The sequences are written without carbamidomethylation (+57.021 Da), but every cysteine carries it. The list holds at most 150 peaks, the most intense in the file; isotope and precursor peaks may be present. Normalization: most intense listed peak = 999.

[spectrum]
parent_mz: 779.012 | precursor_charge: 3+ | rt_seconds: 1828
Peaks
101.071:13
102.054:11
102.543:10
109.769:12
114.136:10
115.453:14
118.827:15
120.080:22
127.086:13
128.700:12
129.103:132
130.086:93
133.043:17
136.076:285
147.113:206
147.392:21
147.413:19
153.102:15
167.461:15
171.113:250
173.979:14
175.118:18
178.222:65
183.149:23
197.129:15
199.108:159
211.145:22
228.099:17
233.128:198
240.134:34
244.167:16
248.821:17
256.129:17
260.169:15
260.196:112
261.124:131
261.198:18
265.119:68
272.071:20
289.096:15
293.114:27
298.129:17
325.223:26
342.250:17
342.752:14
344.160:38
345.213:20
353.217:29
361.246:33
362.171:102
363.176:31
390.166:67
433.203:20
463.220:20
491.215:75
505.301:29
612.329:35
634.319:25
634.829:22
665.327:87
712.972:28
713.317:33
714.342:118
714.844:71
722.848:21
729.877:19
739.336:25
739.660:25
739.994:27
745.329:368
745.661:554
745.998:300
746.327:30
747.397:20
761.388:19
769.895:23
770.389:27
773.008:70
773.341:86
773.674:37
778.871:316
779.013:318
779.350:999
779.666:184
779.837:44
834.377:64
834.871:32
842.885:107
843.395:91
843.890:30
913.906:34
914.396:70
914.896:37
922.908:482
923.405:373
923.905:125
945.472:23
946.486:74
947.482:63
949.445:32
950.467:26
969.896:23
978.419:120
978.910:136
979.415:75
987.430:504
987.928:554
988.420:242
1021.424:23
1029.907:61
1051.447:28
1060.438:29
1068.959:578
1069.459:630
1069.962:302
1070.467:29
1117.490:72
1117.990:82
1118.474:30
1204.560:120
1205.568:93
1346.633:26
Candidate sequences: {"TPYECQECGERFICGSTLK": "99%"}
PTMs: only the fixed ones
Chemical formula: C97H151N27O34S3
Backbone bonds with an ion: 12 of 18
Residues the ladder does not order: Q6-E7, G9-I13, G15-S16
Marked peaks: Q immonium at 101.07 | E immonium at 102.05 | F immonium at 120.08 | y1-H2O at 129.10 | y1-NH3 at 130.09 | C(cam) immonium at 133.04 | Y immonium at 136.08 | y1 at 147.11 | a2 at 171.11 | b2 at 199.11 | int(PY-CO) at 233.13 | y2 at 260.20 | int(PY) at 261.12 | y2 iso1 at 261.20 | int(YE-CO) at 265.12 | int(CQ) at 289.10 | int(YE) at 293.11 | b3-H2O at 344.16 | y3 at 361.25 | b3 at 362.17 | b3 iso1 at 363.18 | int(PYE) at 390.17 | a4 at 463.22 | b4 at 491.22 | y5 at 505.30 | y11 2+ at 634.32 | y11 2+ iso1 at 634.83 | y6 at 665.33 | y17 3+ at 712.97 | y17 3+ iso1 at 713.32 | y12 2+ at 714.34 | y12 2+ iso1 at 714.84 | y18 3+ at 745.33 | y18 3+ iso1 at 745.66 | y18 3+ iso2 at 746.00 | y18 3+ iso3 at 746.33 | y7-NH3 at 761.39 | prec-H2O 3+ at 773.01 | prec-H2O 3+ iso1 at 773.34 | prec-H2O 3+ iso2 at 773.67 | prec 3+ at 779.01 | y14-NH3 2+ at 834.38 | y14-NH3 2+ iso1 at 834.87 | y14 2+ at 842.89 | y14 2+ iso1 at 843.40 | y14 2+ iso2 at 843.89 | y15-H2O 2+ at 913.91 | y15-NH3 2+ at 914.40 | y15-NH3 2+ iso1 at 914.90 | y15 2+ at 922.91 | y15 2+ iso1 at 923.41 | y15 2+ iso2 at 923.91 | y16-H2O 2+ at 978.42 | y16-H2O 2+ iso1 at 978.91 | y16-H2O 2+ iso2 at 979.42 | y16 2+ at 987.43 | y16 2+ iso1 at 987.93 | y16 2+ iso2 at 988.42 | b17-NH3 2+ at 1029.91 | y17-NH3 2+ at 1060.44 | y17 2+ at 1068.96 | y17 2+ iso1 at 1069.46 | y17 2+ iso2 at 1069.96 | y17 2+ iso3 at 1070.47 | y18 2+ at 1117.49 | y18 2+ iso1 at 1117.99 | y18 2+ iso2 at 1118.47

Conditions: Conditions of this sample: run type: standard; material: synthetic tryptic peptide pool. Spectra from Orbitrap Fusion ETD, fragmentation method HCD. These are synthetic peptides, not a digest.